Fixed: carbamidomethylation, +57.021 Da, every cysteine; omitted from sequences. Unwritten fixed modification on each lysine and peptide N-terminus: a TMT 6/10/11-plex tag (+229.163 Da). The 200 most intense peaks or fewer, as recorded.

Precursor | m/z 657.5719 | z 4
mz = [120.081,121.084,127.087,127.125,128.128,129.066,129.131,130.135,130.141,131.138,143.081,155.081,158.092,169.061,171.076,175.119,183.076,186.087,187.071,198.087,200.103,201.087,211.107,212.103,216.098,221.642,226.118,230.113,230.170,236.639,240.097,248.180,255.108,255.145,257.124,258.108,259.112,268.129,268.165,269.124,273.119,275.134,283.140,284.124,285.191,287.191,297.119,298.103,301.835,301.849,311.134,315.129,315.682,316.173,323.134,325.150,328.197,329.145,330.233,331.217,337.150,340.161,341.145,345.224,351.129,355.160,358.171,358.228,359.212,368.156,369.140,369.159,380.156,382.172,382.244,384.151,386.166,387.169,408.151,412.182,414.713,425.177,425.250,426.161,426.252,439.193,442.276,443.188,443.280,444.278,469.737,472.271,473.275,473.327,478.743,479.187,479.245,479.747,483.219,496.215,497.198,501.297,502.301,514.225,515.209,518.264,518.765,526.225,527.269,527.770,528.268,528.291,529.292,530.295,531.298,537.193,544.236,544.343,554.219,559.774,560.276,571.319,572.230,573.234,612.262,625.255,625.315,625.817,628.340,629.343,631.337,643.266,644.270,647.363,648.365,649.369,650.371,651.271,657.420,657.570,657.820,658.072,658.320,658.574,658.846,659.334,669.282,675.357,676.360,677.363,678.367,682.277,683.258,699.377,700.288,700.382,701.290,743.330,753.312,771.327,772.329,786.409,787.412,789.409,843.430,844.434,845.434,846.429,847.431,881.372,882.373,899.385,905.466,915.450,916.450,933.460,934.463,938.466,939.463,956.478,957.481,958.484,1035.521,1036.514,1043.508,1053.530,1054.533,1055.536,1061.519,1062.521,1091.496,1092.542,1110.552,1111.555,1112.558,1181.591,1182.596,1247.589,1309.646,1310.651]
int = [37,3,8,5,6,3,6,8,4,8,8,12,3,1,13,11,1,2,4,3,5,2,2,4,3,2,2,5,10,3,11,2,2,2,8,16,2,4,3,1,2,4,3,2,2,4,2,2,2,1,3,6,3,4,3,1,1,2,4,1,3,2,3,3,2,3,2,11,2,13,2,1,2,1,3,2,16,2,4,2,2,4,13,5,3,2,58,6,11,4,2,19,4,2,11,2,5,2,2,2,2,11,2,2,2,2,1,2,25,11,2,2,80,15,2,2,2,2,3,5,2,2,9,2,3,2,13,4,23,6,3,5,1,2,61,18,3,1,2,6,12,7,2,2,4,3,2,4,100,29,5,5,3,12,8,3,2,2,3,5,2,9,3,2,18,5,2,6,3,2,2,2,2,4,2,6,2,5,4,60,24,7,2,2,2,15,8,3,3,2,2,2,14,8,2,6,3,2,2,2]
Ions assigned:
mz,ion
175.119,y_1
345.224,y_3
442.276,y_4
221.642,y_4++
571.319,y_5
628.340,y_6
699.377,y_7
786.409,y_8
843.430,y_9
956.478,y_10
478.743,y_10++
1053.530,y_11
527.269,y_11++
1110.552,y_12
1181.591,y_13
1309.646,y_15
287.191,b_1
358.228,b_2
472.271,b_3
529.292,b_4
676.360,b_5
789.409,b_6
846.429,b_7
933.460,b_8
1061.519,b_9
1247.589,b_11
158.092,y_1-NH3
328.197,y_3-NH3
425.250,y_4-NH3
938.466,y_10-H2O
469.737,y_10-H2O++
1035.521,y_11-H2O
518.264,y_11-H2O++
1092.542,y_12-H2O
659.334,b_5-NH3
915.450,b_8-H2O
1043.508,b_9-H2O
330.233,a_2
501.297,a_4
648.365,a_5
905.466,a_8
657.570,prec++++
127.087,GP-CO internal
129.066,AG internal
143.081,AA internal
155.081,GP internal
169.061,GE-H2O internal
171.076,P(ox)G internal
183.076,EA-H2O internal
186.087,AN internal
187.071,GE internal
198.087,SQ-H2O internal
200.103,AGA internal
201.087,EA internal
211.107,PP(ox) internal
216.098,SQ internal
226.118,AGP internal
240.097,P(ox)GS-H2O internal
255.108,GSQ-H2O internal
257.124,GAAG internal
258.108,P(ox)GS internal
268.129,GPP(ox) internal
268.165,PGL internal
273.119,GSQ internal
284.124,GEP internal
297.119,QGE-H2O internal
315.129,QGE internal
325.150,GPP(ox)G internal
329.145,EAGA internal
341.145,GEPG internal
355.160,PP(ox)GS internal
386.166,P(ox)GSQ internal
443.188,P(ox)GSQG internal
483.219,PP(ox)GSAG internal
515.209,P(ox)GSAGE internal
572.230,P(ox)GSQGE internal
120.081,imm F
230.170,intact tag
127.125,reporter
128.128,reporter
129.131,reporter
130.135,reporter
130.141,reporter
131.138,reporter
121.084,imm F isotope
259.112,P(ox)GS internal isotope
387.169,P(ox)GSQ internal isotope
426.252,y_4-NH3 isotope
443.280,y_4 isotope
473.275,b_3 isotope
479.245,y_10++ isotope
479.747,y_10++ 2nd isotope
502.301,a_4 isotope
518.765,y_11-H2O++ isotope
527.770,y_11++ isotope
528.268,y_11++ 2nd isotope
530.295,b_4 isotope
531.298,b_4 2nd isotope
573.234,P(ox)GSQGE internal isotope
629.343,y_6 isotope
649.369,a_5 isotope
650.371,a_5 2nd isotope
657.820,prec++++ isotope
658.072,prec++++ 2nd isotope
658.320,prec++++ 3rd isotope
677.363,b_5 isotope
678.367,b_5 2nd isotope
700.382,y_7 isotope
787.412,y_8 isotope
844.434,y_9 isotope
845.434,y_9 2nd isotope
847.431,b_7 isotope
916.450,b_8-H2O isotope
934.463,b_8 isotope
939.463,y_10-H2O isotope
957.481,y_10 isotope
958.484,y_10 2nd isotope
1054.533,y_11 isotope
1055.536,y_11 2nd isotope
1062.521,b_9 isotope
1111.555,y_12 isotope
1112.558,y_12 2nd isotope
1182.596,y_13 isotope
1310.651,y_15 isotope
Shortlist:
  GANGFP(ox)GSQGEAGAAGPP(ox)GSAGEPGLR (fairly confident)
Mods: oxidation on P6 and oxidation on P18
Molecular formula: C107[13C]4H172N33[15N]O40
Cleavages seen: 23 of 26
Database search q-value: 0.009
Protein: Type I collagen (A0A3G1ZIU1)
Residues: 895-921
Residues the ladder does not order: G10-E11, G13-A14, G25-L26

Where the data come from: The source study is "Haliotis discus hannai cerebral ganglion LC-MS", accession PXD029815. The sample derives from Haliotis discus hannai. Experimental condition: run type: fraction series; material: cerebral ganglion; time of day: 00:00 (group D) and 12:00 (group L) mixed in TMT set. Proteins were subjected to digestion with trypsin. Acquisition: HCD on LTQ FT.